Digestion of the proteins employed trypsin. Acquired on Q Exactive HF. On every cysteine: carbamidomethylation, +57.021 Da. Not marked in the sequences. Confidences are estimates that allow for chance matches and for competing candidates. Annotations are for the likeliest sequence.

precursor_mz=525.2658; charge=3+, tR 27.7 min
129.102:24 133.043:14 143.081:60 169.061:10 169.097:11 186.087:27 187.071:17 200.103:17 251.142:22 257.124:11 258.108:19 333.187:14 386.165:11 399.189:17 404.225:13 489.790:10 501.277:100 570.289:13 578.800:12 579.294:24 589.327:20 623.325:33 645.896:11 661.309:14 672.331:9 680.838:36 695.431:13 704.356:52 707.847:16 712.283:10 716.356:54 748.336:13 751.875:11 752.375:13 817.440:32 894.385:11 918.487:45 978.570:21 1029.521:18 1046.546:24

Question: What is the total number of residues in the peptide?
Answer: The peptide has 15 residues.

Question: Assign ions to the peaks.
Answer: 143.081 (b(2)), 716.356 (y(13)^2), 704.356 (y(6)), 918.487 (y(8)), 680.838 (y(12)^2), 623.325 (y(11)^2), 817.440 (y(7)), 186.087 (int(AN)), 129.102 (y(1)-H2O), 1046.546 (y(9)), 579.294 (y(10)-NH3^2), 589.327 (y(5)), 258.108 (int(AAD)), 1029.521 (y(9)-NH3), 187.071 (int(AD)), 200.103 (int(AQ)), 707.847 (y(13)-NH3^2), 752.375 (y(14)^2+i), 578.800 (y(10)-H2O^2), 386.165 (int(ADAQ)), 257.124 (int(QQ)), 751.875 (y(14)^2), 672.331 (y(12)-NH3^2)

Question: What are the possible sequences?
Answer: AAADAQQTIDANKEK, almost certain, 99%

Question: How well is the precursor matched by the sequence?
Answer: The calculated m/z equals 525.2654; accordingly, the error equals +0.8 ppm.

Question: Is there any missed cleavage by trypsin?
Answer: Number missed: 1, directly after K13.